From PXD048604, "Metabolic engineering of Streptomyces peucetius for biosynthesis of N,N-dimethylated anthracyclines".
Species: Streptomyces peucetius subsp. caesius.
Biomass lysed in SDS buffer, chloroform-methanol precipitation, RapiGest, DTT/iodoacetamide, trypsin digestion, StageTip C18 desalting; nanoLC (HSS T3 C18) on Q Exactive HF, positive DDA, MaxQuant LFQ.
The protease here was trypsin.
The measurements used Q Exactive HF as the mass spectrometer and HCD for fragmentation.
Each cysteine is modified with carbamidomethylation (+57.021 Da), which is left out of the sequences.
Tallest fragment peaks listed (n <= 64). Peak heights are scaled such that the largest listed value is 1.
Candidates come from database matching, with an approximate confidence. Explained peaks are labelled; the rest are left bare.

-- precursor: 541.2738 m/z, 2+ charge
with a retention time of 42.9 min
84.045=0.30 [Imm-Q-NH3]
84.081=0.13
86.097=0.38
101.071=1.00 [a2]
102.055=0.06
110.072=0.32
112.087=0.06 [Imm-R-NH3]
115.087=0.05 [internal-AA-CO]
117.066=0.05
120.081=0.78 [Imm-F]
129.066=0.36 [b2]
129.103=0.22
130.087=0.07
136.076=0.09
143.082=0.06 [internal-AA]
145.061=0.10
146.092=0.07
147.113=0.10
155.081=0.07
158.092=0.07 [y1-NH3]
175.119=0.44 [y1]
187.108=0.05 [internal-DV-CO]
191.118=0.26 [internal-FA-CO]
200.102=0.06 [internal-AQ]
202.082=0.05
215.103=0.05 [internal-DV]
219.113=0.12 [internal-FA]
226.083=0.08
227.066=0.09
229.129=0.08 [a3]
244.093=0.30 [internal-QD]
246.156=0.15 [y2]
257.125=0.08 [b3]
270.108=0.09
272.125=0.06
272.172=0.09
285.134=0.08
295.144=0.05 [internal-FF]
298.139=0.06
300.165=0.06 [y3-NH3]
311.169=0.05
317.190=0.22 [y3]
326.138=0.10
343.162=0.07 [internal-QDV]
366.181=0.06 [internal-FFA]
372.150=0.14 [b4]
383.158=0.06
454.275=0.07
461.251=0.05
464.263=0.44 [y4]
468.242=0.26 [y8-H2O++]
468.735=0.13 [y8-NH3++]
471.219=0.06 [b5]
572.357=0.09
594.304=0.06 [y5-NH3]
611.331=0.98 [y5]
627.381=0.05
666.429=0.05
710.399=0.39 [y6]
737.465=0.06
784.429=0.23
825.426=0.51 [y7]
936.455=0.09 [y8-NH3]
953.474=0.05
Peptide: GAQDVFFAAR
Confidence in the match: very high, 99%
Chemical formula: C49H72N14O14
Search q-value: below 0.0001
Measured neutral mass: 1080.533 Da
Residues the ladder does not order: G1-A2